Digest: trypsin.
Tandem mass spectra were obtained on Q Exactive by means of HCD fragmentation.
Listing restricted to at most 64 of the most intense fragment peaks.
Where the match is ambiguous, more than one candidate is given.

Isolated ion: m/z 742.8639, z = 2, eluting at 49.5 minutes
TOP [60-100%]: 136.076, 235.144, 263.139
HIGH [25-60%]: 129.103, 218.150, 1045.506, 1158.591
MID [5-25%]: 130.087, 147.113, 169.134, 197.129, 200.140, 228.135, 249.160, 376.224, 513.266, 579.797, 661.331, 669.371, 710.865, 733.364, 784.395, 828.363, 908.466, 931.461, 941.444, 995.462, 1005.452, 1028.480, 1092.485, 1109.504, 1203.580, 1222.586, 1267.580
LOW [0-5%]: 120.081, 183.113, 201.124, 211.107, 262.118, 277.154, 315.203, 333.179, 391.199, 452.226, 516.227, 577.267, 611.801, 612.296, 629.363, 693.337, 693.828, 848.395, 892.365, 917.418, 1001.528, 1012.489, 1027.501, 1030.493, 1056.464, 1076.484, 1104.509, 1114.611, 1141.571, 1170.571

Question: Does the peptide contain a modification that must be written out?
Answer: Yes. To report: oxidation on M9.

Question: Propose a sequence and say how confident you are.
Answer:
* VYINFDRPM(+15.99)DAK	very strong

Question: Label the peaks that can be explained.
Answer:
147.113 → y1
218.150 → y2
333.179 → y3
577.267 → y5
733.364 → y6
848.395 → y7
995.462 → y8
1109.504 → y9
1222.586 → y10
611.801 → y10 2+
693.337 → y11 2+
263.139 → b2
376.224 → b3
908.466 → b7
1267.580 → b10
129.103 → y1-H2O
130.087 → y1-NH3
200.140 → y2-H2O
201.124 → y2-NH3
513.266 → y5-CH4SO
669.371 → y6-CH4SO
784.395 → y7-CH4SO
931.461 → y8-CH4SO
1045.506 → y9-CH4SO
1092.485 → y9-NH3
1158.591 → y10-CH4SO
579.797 → y10-CH4SO 2+
661.331 → y11-CH4SO 2+
1203.580 → b10-CH4SO
235.144 → a2
710.865 → precursor-CH4SO 2+
228.135 → internal-IN
249.160 → internal-YI-CO
262.118 → internal-NF
277.154 → internal-YI
391.199 → internal-YIN
516.227 → internal-DRPM(+15.99)
120.081 → imm(F)
136.076 → imm(Y)

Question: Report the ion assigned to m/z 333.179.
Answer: The ion y3 gives the peak at m/z 333.179; it corresponds to the last 3 residues (DAK), charge 1+.

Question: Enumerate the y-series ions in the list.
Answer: y1, y2, y3, y5, y6, y7, y8, y9, y10 and y11.

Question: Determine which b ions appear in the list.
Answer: b2, b3, b7 and b10.

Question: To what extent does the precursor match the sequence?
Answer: Using the theoretical m/z of 742.8638, one obtains an error of +0.2 ppm.